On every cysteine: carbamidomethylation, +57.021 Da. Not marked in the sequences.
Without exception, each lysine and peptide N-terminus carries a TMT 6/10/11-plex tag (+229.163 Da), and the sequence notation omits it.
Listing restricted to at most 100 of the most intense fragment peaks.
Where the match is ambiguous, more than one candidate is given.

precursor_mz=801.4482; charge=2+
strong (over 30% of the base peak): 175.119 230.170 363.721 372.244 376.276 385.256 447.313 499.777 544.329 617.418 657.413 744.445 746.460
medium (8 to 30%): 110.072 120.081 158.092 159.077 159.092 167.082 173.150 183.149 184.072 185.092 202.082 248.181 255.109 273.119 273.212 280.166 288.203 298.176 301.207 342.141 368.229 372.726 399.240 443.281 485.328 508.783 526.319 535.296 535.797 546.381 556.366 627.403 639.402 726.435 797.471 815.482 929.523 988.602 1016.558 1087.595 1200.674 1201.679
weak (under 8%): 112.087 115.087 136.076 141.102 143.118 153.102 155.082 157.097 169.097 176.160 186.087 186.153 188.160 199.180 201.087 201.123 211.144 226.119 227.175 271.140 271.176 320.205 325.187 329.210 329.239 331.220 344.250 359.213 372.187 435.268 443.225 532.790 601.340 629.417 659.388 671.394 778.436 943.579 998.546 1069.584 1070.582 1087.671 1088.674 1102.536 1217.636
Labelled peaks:
175.119: y1 +R
288.203: y2 +L
385.256: y3 +P
301.207: b1 +A
372.244: b2 +A
485.328: b3 +I
556.366: b4 +A
627.403: b5 +A
1217.636: b11
158.092: y1-NH3
271.176: y2-NH3
368.229: y3-NH3
273.212: a1
344.250: a2
112.087: imm. R-NH3
120.081: imm. F
230.170: cleaved tag
Rank 1: AAIAAFGAEADPLR
Conf.: very strong, 99%
Mods: only the fixed ones
Monoisotopic mass: 1600.8776 Da
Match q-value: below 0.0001
Protein match: dimethylallyltranstransferase (Synpcc7942_0776, Q31Q61)
Protein positions: 277-290
Protein's organism: Synechococcus elongatus
Precursor neutral mass: 1600.882 Da
Stretches of unproven order: F6-D11

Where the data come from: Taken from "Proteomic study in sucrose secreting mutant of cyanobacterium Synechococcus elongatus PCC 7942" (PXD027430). Species of origin: Synechococcus elongatus PCC 7942 = FACHB-805. Protein pellets digested with trypsin in ammonium bicarbonate/trifluoroethanol after TCEP/iodoacetamide; C18 StageTip cleanup; TMT labelling, pooled, SepPak cleanup; nanoLC C18 125 min gradient; Q Exactive HF-X, top-10 HCD. Experimental condition: strain: PCC 7942. The proteins had been digested by trypsin.